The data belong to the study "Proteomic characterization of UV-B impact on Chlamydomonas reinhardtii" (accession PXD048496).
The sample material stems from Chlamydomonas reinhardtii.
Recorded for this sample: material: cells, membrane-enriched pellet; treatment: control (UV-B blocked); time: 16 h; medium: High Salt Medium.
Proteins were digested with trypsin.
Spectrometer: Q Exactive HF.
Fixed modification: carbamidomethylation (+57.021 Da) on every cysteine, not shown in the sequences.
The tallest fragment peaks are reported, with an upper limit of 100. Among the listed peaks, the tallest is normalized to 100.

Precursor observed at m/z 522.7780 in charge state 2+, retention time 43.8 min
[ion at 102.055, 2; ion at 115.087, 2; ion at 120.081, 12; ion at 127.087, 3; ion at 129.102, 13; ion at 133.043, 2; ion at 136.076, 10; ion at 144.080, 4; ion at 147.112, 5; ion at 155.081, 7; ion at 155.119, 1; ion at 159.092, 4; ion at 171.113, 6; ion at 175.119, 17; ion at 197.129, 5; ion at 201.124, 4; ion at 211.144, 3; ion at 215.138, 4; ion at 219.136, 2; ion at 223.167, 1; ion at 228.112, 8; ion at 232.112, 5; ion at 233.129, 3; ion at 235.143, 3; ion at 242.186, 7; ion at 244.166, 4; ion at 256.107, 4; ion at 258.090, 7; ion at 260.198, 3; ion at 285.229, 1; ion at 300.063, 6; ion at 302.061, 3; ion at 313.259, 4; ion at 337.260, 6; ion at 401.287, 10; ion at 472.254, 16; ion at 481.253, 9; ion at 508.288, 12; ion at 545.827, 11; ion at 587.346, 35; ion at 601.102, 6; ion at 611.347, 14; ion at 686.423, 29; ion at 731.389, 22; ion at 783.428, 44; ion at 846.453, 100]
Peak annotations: y1 175.119, y3 401.287, y5 587.346, y6 686.423, y7 846.453, y8++ 472.254, a2 171.113, internal PC 258.090, imm. C(cam) 133.043
Rank 1: TPCVADLLR
Certainty: firm, 99%
Modifications: only the fixed ones | Elemental formula: C44H77N13O14S | Precursor mass error: -1.8 ppm | Protein match: Uncharacterized protein (CHLRE_16g692400v5, A0A2K3CSH9) | Order not shown by the fragments: A5-D6